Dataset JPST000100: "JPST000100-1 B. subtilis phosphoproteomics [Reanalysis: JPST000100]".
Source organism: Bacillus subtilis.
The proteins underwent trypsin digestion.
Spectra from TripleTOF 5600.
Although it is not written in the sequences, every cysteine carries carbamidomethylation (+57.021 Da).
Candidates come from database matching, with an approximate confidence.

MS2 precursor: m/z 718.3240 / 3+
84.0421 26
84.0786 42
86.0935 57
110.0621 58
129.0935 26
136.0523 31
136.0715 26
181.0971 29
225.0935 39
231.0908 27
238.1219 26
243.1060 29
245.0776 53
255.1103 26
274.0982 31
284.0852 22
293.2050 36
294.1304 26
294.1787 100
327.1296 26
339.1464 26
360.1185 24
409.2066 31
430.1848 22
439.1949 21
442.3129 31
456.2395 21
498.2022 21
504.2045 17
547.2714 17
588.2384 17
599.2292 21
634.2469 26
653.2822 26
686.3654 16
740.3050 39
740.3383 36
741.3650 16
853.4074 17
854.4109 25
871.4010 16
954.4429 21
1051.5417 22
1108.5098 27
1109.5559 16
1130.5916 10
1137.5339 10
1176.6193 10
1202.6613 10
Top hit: TGDETEINGQGPTISDEDFK, 90%
Elemental formula: C89H137N23O39
Error: +2.7 ppm
Backbone bonds with an ion: 8 of 19
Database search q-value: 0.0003
Protein: 1-phosphofructokinase (fruK, O31714)
Residues: 95-114
Precursor neutral mass: 2151.950 Da
Peak annotations:
mz,ion
86.0935,immonium L/I
243.1060,int. GQG
274.0982,b3
294.1787,y2
409.2066,y3
653.2822,y5
740.3050,y6
853.4074,y7
954.4429,y8
1108.5098,y10